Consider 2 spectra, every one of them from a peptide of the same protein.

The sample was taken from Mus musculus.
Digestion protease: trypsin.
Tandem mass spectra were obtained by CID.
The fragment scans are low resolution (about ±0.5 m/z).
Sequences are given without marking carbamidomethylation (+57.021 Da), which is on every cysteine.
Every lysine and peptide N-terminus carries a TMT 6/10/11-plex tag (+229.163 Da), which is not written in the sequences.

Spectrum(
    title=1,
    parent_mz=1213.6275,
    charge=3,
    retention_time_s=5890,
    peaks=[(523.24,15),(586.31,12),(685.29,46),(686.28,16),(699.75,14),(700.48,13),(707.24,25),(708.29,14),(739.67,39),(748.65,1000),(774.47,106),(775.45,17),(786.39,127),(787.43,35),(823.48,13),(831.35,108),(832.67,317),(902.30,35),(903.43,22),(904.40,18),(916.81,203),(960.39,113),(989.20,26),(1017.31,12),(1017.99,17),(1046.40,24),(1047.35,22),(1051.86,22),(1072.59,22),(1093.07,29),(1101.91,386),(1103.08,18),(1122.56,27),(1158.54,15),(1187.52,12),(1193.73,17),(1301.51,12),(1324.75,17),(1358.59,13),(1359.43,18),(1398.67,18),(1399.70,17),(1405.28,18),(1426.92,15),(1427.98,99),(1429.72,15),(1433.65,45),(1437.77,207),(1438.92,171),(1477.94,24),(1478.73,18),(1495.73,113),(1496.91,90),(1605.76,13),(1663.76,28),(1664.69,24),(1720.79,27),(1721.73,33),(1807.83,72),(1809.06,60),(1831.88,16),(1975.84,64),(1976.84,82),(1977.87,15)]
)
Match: EQVVTPPAASDIPADSPAPAPPGPTGSAGPPGPPGPR (prob. 99%)
Peak assignments: 523.24: y5; 685.29: b4; 686.28: b4+i; 748.65: y17^2; 774.47: y8; 775.45: y8+i; 786.39: b5; 787.43: b5+i; 831.35: y9; 832.67: y19^2; 902.30: y10; 903.43: y10+i; 916.81: y21^2; 960.39: y22^2; 1046.40: y12; 1072.59: b20^2; 1101.91: y25^2; 1122.56: b9; 1398.67: y16; 1399.70: y16+i; 1433.65: b29^2; 1437.77: b12; 1438.92: b12+i; 1477.94: y33^2; 1495.73: y17; 1496.91: y17+i; 1605.76: b14; 1663.76: y19; 1664.69: y19+i; 1720.79: b15; 1721.73: b15+i; 1807.83: b16; 1831.88: y21; 1975.84: b18; 1976.84: b18+i

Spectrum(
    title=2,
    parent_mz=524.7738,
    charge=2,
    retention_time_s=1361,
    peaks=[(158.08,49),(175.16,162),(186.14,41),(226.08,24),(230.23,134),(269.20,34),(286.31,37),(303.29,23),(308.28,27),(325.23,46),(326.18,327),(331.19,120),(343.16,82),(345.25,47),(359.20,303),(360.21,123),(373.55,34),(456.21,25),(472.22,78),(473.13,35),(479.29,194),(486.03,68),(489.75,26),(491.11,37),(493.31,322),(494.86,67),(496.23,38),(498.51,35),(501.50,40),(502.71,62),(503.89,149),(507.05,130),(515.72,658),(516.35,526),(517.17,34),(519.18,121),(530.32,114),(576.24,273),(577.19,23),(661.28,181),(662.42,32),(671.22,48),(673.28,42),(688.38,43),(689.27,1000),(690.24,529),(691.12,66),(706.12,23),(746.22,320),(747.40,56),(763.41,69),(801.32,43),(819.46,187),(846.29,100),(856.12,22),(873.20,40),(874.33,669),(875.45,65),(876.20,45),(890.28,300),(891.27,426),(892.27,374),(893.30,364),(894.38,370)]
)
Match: ECGLGQR (prob. 99%)
Peak assignments: 158.08: y1-NH3; 175.16: y1; 331.19: a1; 343.16: y3-NH3; 359.20: b1; 456.21: y4-NH3; 491.11: a2; 515.72: prec-H2O^2; 519.18: b2; 530.32: y5; 576.24: b3; 577.19: b3+i; 661.28: a4; 671.22: b4-H2O; 673.28: y6-NH3; 689.27: b4; 690.24: y6; 691.12: y6+i; 746.22: b5; 747.40: b5+i; 874.33: b6; 875.45: b6+i

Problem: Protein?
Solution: SH3-containing GRB2-like protein 3-interacting protein 1 (Sgip1, Q8VD37).

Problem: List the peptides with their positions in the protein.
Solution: EQVVTPPAASDIPADSPAPAPPGPTGSAGPPGPPGPR (331-367), ECGLGQR (401-407).

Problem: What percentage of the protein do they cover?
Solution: 5% of the protein: 44 of 806 residues.